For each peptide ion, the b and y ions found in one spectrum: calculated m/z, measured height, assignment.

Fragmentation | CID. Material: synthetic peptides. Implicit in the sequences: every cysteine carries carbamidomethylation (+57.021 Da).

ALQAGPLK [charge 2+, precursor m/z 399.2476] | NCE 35
147.113 45 y1
185.128 328 b2
207.639 2 y4²⁺
243.158 1 y5²⁺
260.197 8 y2
307.187 368 y6²⁺
313.187 211 b3
357.250 49 y3
363.729 78 y7²⁺
384.224 184 b4
414.271 285 y4
441.246 26 b5
485.308 537 y5
538.298 6 b6
613.367 999 y6
651.382 87 b7
726.451 7 y7

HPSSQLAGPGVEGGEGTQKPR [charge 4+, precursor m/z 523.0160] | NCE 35
175.119 2 y1
205.095 2 b4²⁺
210.462 1 y5³⁺
235.119 32 b2
269.124 12 b5²⁺
272.172 8 y2
272.484 8 y7³⁺
315.190 8 y5²⁺
322.151 2 b3
325.666 150 b6²⁺
343.701 17 y6²⁺
353.512 9 y10³⁺
361.185 370 b7²⁺
386.535 10 y11³⁺
389.696 437 b8²⁺
400.267 4 y3
408.222 11 y7²⁺
409.183 5 b4
436.733 26 y8²⁺
437.893 779 y13³⁺
438.222 779 b9²⁺
456.900 551 y14³⁺
465.244 127 y9²⁺
480.579 199 y15³⁺
516.267 57 b11²⁺
528.325 1 y4
529.765 17 y10²⁺
537.242 137 b5
560.960 6 y17³⁺
579.299 71 y11²⁺
580.788 72 b12²⁺
589.971 1 y18³⁺
607.810 58 y12²⁺
609.299 21 b13²⁺
618.982 6 y19³⁺
629.373 4 y5
637.810 4 b14²⁺
638.982 1 b20³⁺
650.326 186 b6
651.333 86 y20³⁺
656.336 877 y13²⁺
684.847 999 y14²⁺
702.331 16 b15²⁺
720.365 383 y15²⁺
721.363 244 b7
730.842 5 b16²⁺
776.908 50 y16²⁺
778.384 203 b8
781.366 11 b17²⁺
872.458 2 y8
875.437 1 b9
909.442 1 b19²⁺
929.480 1 y9
932.458 7 b10

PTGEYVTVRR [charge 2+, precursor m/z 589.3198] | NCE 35
175.119 282 y1
199.108 140 b2
256.129 43 b3
315.706 23 y5²⁺
331.220 66 y2
385.172 408 b4
397.238 975 y6²⁺
430.288 130 y3
461.759 134 y7²⁺
490.270 507 y8²⁺
502.264 89 b9²⁺
531.336 782 y4
540.793 584 y9²⁺
548.235 437 b5
630.405 182 y5
647.304 152 b6
748.351 69 b7
793.468 370 y6
847.420 57 b8
922.510 30 y7
979.532 134 y8
1003.521 999 b9
1080.580 65 y9

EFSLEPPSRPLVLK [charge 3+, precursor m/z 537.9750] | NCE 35
147.113 1 y1
180.136 1 y3²⁺
260.197 14 y2
277.118 20 b2
285.205 2 y5²⁺
359.265 2 y3
363.255 4 y6²⁺
364.150 4 b3
455.298 18 y8²⁺
472.349 13 y4
477.234 9 b4
503.824 782 y9²⁺
568.345 999 y10²⁺
569.402 193 y5
606.277 9 b5
624.887 133 y11²⁺
627.330 7 b11²⁺
668.403 289 y12²⁺
676.864 9 b12²⁺
703.330 5 b6
725.503 8 y6
733.406 13 b13²⁺
800.383 4 b7
812.535 2 y7
887.415 1 b8
909.588 1 y8
1135.683 1 y10
1140.568 1 b10

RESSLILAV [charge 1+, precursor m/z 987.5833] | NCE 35
286.151 13 b2
373.183 23 b3
415.292 45 y4
460.215 61 b4
528.376 169 y5
573.299 120 b5
686.383 176 b6
702.440 10 y7
799.467 386 b7
870.504 999 b8

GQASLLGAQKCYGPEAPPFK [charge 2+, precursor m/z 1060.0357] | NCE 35
344.156 5 b4
391.234 125 y3
457.241 31 b5
488.287 999 y4
557.787 8 b11²⁺
559.324 351 y5
570.325 54 b6
583.271 6 y10²⁺
627.346 25 b7
639.319 9 b12²⁺
647.318 2 y11²⁺
688.366 19 y6
698.383 72 b8
711.348 17 y12²⁺
716.356 16 b14²⁺
746.866 20 y13²⁺
775.377 143 y14²⁺
785.419 209 y7
816.396 66 b16²⁺
826.442 97 b9
831.919 196 y15²⁺
842.441 310 y8
888.461 93 y16²⁺
954.537 163 b10
1005.504 290 y9
1031.525 18 y19²⁺
1114.567 85 b11
1165.535 379 y10
1277.631 248 b12
1293.630 311 y11
1334.652 168 b13
1421.688 188 y12
1431.705 11 b14
1492.725 146 y13
1549.747 522 y14
1560.748 323 b15
1631.785 856 b16
1662.831 133 y15
1728.837 19 b17
1775.915 15 y16
1825.890 2 b18
1862.947 5 y17
1972.959 1 b19

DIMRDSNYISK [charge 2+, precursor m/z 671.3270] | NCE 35
229.118 14 b2
234.145 247 y2
312.671 3 y5²⁺
316.147 3 b5²⁺
347.229 89 y3
356.187 1 y6²⁺
359.663 2 b6²⁺
360.159 5 b3
413.701 1 y7²⁺
416.685 9 b7²⁺
491.751 17 y8²⁺
498.216 106 b8²⁺
510.292 54 y4
516.260 57 b4
554.758 10 b9²⁺
557.271 70 y9²⁺
598.274 61 b10²⁺
613.814 912 y10²⁺
624.335 20 y5
631.287 236 b5
711.367 187 y6
718.319 32 b6
826.394 75 y7
832.362 268 b7
982.495 20 y8
995.425 666 b8
1108.509 999 b9
1113.536 32 y9
1195.541 274 b10

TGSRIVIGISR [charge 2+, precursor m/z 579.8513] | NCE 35
175.119 166 y1
246.108 34 b3
258.150 64 b5²⁺
262.151 211 y2
273.174 8 y5²⁺
307.685 4 b6²⁺
375.235 83 y3
379.250 42 y7²⁺
392.737 20 b8²⁺
402.210 419 b4
432.257 579 y4
457.301 105 y8²⁺
492.795 53 b10²⁺
515.294 215 b5
529.327 97 y10²⁺
545.341 686 y5
614.362 250 b6
644.409 854 y6
727.446 434 b7
757.493 999 y7
784.468 364 b8
897.552 674 b9
913.594 11 y8
984.584 558 b10

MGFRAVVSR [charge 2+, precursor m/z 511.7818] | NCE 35
175.119 405 y1
189.069 46 b2
262.151 179 y2
266.166 13 y5²⁺
331.676 10 b6²⁺
336.138 91 b3
344.217 259 y6²⁺
361.219 266 y3
381.210 5 b7²⁺
417.751 94 y7²⁺
424.726 65 b8²⁺
446.262 105 y8²⁺
460.288 326 y4
492.239 410 b4
531.325 999 y5
563.276 84 b5
662.344 455 b6
687.426 14 y6
761.413 886 b7
848.445 607 b8
891.516 19 y8

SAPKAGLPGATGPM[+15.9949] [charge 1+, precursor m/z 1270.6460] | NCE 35
384.224 16 b4
421.175 28 y4
455.261 12 b5
492.212 10 y5
512.283 5 b6
549.234 5 y6
625.367 97 b7
646.286 999 y7
722.420 24 b8
759.371 59 y8
779.441 31 b9
816.392 91 y9
850.478 415 b10
887.429 93 y10
951.526 317 b11
1008.547 229 b12
1015.524 17 y11
1105.600 65 b13
1112.577 820 y12
1183.614 12 y13